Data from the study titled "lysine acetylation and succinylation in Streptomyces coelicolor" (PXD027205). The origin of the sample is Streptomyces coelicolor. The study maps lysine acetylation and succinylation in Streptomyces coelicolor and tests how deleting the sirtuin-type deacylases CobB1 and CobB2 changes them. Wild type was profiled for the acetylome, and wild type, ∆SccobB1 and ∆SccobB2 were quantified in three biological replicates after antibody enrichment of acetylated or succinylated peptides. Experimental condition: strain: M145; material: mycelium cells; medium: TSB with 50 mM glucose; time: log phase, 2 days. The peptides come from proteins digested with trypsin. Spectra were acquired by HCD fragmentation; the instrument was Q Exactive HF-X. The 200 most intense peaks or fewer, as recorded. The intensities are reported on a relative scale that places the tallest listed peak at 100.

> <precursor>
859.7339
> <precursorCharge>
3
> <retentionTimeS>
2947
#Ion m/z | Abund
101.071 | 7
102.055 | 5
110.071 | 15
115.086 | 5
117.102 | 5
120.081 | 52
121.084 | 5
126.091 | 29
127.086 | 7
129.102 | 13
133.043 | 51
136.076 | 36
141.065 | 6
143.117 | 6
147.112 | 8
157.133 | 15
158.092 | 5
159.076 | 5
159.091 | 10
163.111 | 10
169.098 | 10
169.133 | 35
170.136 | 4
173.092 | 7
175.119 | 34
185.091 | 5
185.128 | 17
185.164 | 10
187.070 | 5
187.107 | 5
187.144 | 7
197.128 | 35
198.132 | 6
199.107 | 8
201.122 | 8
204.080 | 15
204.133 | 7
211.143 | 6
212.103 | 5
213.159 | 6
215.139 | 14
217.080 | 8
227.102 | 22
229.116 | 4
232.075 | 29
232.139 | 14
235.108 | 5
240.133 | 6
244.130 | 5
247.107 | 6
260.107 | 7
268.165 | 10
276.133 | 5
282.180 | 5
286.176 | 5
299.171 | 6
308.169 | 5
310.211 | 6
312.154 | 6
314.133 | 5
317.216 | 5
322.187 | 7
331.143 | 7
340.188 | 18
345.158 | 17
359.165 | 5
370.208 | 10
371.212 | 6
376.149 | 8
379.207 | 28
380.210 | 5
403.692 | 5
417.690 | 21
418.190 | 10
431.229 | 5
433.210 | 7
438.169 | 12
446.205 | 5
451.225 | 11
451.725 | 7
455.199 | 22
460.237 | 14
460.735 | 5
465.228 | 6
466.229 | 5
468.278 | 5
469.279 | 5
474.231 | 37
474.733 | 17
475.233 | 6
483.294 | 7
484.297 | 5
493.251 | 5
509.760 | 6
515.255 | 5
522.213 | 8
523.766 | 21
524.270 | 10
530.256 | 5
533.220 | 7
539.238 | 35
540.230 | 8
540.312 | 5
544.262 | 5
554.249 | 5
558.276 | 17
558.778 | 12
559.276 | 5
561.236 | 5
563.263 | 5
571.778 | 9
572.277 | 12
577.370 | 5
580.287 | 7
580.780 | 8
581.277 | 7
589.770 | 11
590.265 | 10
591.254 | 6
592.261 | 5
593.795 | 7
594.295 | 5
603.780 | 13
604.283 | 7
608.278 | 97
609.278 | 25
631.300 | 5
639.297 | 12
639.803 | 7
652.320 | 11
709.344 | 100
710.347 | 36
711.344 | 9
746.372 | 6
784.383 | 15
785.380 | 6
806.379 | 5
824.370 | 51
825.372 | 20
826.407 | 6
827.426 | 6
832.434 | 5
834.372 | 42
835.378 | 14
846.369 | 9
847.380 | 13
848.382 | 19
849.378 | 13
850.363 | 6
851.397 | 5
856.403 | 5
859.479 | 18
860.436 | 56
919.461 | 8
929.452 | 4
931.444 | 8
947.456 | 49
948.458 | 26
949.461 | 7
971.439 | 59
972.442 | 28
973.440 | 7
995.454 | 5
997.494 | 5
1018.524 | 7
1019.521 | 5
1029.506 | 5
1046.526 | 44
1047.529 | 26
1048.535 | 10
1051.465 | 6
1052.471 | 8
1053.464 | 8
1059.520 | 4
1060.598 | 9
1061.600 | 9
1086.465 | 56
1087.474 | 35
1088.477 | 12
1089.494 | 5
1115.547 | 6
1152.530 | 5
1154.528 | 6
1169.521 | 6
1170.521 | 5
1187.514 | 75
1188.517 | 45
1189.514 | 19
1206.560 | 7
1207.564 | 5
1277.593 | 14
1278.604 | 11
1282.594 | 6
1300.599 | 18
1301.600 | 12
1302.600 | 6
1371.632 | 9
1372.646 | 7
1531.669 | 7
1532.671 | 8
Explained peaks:
mz,ion
175.119,y1
322.187,y2
379.207,y3
539.238,y4
652.320,y5
709.344,y6
824.370,y7
971.439,y8
1086.465,y9
1187.514,y10
1300.599,y11
1371.632,y12
1531.669,y13
187.070,b2
438.169,b4
608.278,b5
834.372,b7
417.690,b7++
947.456,b8
474.231,b8++
1046.526,b9
523.766,b9++
1206.560,b10
603.780,b10++
1277.593,b11
639.297,b11++
746.372,b13++
158.092,y1-NH3
522.213,y4-NH3
1282.594,y11-H2O
591.254,b5-NH3
929.452,b8-H2O
465.228,b8-H2O++
1029.506,b9-NH3
515.255,b9-NH3++
159.076,a2
806.379,a7
919.461,a8
1018.524,a9
157.133,int AL-CO
185.128,int AL
185.164,int LV-CO
187.144,int LT-CO
197.128,int LT-H2O
199.107,int PE-CO
204.080,int C(cam)A-CO
213.159,int LV
215.139,int LT
217.080,int TD
227.102,int PE
232.075,int C(cam)A
260.107,int VC(cam)
268.165,int K(ac)P
286.176,int ALT
308.169,int HK(ac)
331.143,int VC(cam)A
340.188,int PEL
345.158,int C(cam)AL
433.210,int FDGL
446.205,int C(cam)ALT
493.251,int ANHK(ac)
102.055,imm. E
110.071,imm. H
120.081,imm. F
126.091,imm. K(ac)-NH3
133.043,imm. C(cam)
143.117,imm. K(ac)
121.084,imm. F 13C
198.132,int LT-H2O 13C
380.210,y3 13C
418.190,b7++ 13C
474.733,b8++ 13C
475.233,b8++ 13C2
524.270,b9++ 13C
592.261,b5-NH3 13C
604.283,b10++ 13C
609.278,b5 13C
639.803,b11++ 13C
710.347,y6 13C
825.372,y7 13C
835.378,b7 13C
948.458,b8 13C
949.461,b8 13C2
972.442,y8 13C
973.440,y8 13C2
1019.521,a9 13C
1047.529,b9 13C
1048.535,b9 13C2
1087.474,y9 13C
1088.477,y9 13C2
1188.517,y10 13C
1189.514,y10 13C2
1207.564,b10 13C
1278.604,b11 13C
1301.600,y11 13C
1302.600,y11 13C2
1372.646,y12 13C
1532.671,y13 13C
First choice: DANHK(ac)PELVC(cam)ALTDFDGLC(cam)GFR
ID confidence: 99%
Modified residues: acetylation on K5, carbamidomethylation on C10 and carbamidomethylation on C19
Molecular formula: C111H169N31O36S2
Cleavages seen: 18 of 21
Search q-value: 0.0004
Protein's organism: Streptomyces coelicolor
Neutral mass: 2576.180 Da